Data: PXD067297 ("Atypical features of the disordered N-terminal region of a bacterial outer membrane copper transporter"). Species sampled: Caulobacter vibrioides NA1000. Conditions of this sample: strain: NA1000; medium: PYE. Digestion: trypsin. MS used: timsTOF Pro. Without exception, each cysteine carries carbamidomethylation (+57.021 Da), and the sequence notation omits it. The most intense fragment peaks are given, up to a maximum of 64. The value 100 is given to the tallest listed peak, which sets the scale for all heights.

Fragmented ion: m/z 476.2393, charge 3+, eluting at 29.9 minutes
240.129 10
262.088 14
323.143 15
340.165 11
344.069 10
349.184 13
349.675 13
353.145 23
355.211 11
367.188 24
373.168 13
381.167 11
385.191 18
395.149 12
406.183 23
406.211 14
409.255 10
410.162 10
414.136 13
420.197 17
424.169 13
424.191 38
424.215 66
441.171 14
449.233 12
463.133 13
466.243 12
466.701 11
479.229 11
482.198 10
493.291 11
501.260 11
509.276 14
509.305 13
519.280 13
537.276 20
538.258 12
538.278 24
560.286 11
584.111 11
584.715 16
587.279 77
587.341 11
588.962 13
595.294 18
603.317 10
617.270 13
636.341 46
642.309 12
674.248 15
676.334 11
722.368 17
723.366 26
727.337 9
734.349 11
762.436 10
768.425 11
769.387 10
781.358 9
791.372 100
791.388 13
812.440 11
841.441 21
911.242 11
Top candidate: AHNTLVGFYGYGK
Estimated confidence: 0.99
Modified residues: none
Formula: C67H95N17O18
Calculated mass: 1425.7041 Da
Precursor error: -5.6 ppm
Matched intensity: 42%
Bond coverage: 8 of 12
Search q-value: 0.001
From protein: TonB-dependent receptor (CCNA_03227, A0A0H3CB54)
Protein positions: 476-488
Taxon: Caulobacter vibrioides
Observed mass: 1425.696 Da
Residues whose order the peaks leave open: A1-N3, Y11-K13
Fragment assignments:
  367.19 y3
  424.22 y4
  587.28 y5
  734.35 y6
  791.37 y7
  323.14 b3
  424.19 b4
  537.28 b5
  636.34 b6
  349.18 y3-H2O
  406.18 b4-H2O
  676.33 b7-NH3
  509.28 a5
  441.17 int(YGYG)